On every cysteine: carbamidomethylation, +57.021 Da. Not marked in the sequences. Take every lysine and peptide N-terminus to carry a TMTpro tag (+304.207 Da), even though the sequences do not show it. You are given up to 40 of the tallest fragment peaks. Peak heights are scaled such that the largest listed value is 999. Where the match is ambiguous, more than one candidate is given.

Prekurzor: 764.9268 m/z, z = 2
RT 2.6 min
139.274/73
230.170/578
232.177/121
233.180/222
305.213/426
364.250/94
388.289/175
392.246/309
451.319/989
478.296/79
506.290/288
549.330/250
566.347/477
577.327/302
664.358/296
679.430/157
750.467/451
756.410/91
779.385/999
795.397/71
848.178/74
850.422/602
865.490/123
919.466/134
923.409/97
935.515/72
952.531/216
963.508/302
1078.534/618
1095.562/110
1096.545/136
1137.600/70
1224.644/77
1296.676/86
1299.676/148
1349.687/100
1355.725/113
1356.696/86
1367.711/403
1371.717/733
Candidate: SNASDALDK - 0.99
Mods: only the fixed ones; Mass error: +0.0 ppm; Share of listed intensity explained: 67%; Bonds covered: 8 of 8; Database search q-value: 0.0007; Measured neutral mass: 1527.839 Da; Peptide ends: one end was not made by the enzyme
Peak labels: y1 at 451.32, y2 at 566.35, y3 at 679.43, y4 at 750.47, y5 at 865.49, y6 at 952.53, y8 at 1137.60, b1 at 392.25, b2 at 506.29, b3 at 577.33, b4 at 664.36, b5 at 779.39, b6 at 850.42, b7 at 963.51, b8 at 1078.53, a1 at 364.25, a2 at 478.30, a3 at 549.33, a7 at 935.52, parent-NH3++ at 756.41, cleaved tag at 305.21

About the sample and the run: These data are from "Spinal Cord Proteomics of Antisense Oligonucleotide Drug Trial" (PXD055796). Species of origin: Homo sapiens. Conditions of this sample: run type: fraction series; material: spinal cord tissue; extract: high-pH reversed-phase peptide fraction; fraction: 60. The protease used was trypsin. The mass spectrometer used was Orbitrap Astral, with HCD as the fragmentation method.